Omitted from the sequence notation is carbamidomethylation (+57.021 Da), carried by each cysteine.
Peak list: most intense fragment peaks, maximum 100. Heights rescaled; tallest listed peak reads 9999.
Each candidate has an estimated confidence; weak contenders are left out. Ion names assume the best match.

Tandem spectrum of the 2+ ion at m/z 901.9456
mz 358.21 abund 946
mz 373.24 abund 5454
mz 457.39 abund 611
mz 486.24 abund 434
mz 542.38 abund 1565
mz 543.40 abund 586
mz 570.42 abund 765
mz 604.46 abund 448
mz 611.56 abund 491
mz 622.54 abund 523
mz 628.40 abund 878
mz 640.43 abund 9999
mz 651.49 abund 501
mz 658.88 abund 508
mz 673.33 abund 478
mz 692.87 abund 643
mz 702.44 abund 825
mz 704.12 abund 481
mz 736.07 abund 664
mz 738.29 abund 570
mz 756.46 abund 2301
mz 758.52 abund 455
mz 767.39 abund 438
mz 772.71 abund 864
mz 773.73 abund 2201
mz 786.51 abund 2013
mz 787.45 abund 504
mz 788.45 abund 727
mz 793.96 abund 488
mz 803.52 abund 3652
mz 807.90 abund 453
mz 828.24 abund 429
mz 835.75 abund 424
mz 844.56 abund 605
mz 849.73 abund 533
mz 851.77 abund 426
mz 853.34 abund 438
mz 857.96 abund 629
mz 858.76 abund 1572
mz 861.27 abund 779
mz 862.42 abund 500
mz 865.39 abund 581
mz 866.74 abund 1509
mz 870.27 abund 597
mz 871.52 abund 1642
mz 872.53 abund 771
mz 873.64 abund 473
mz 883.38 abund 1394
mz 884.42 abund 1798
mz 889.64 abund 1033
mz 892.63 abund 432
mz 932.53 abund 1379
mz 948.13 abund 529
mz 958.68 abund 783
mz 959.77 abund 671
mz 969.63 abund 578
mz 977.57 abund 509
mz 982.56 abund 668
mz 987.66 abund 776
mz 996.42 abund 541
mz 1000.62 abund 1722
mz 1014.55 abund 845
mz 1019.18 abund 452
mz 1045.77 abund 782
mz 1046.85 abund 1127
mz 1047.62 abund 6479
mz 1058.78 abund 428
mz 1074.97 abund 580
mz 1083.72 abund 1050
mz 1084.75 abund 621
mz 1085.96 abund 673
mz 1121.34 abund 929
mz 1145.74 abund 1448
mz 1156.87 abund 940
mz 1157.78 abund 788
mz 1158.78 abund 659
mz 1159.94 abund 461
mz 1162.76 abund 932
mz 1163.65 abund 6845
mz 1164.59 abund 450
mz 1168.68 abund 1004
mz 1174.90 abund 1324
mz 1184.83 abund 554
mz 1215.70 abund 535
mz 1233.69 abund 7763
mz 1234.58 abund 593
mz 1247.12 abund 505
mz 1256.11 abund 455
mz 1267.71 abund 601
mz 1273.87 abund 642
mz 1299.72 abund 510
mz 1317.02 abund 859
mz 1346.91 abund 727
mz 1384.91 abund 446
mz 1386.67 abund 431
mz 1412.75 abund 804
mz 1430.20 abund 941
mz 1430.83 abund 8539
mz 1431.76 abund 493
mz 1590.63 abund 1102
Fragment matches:
- 373.24: y3+
- 457.39: b4+
- 486.24: y4+
- 542.38: a5+
- 543.40: y5+
- 570.42: b5+
- 622.54: y6-H2O+
- 640.43: y6+
- 756.46: b6+
- 786.51: y7-NH3+
- 787.45: y7-NH3+ 13C
- 803.52: y7+
- 871.52: b7+
- 872.53: b7+ 13C
- 932.53: y8+
- 982.56: b8-H2O+
- 1000.62: b8+
- 1047.62: y9+
- 1163.65: b9+
- 1164.59: b9+ 13C
- 1215.70: y10-H2O+
- 1233.69: y10+
- 1234.58: y10+ 13C
- 1299.72: b11-H2O+
- 1412.75: b12-H2O+
- 1430.83: b12+
- 1431.76: b12+ 13C
Likeliest peptide: VLDELWDEYPGLPEK
Est. probability: 0.99
PTMs: none | Formula: C84H123N17O27 | Precursor mass error: -0.4 ppm | Backbone bonds with an ion: 9 of 14 | Protein match: Putative ATP-binding protein YdiF (ydiF, O05519) | Protein positions: 408-422 | Precursor neutral mass: 1801.877 Da | Order not fixed by the main ion series: V1-E4, P13-K15

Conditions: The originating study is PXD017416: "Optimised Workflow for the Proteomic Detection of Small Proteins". Organism(s): Bacillus subtilis subsp. subtilis str. 168. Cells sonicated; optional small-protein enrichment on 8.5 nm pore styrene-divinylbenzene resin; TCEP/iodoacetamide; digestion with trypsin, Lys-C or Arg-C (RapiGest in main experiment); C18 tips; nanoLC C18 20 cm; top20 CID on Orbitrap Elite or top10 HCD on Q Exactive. Experimental condition: strain: 168 trp+; material: cells; extract: trypsin digest; method: LTQ Orbitrap Elite, CID. Proteolysis: trypsin. Fragment ions were generated by CID. Fragment masses are of low resolution, good to about 0.5 m/z.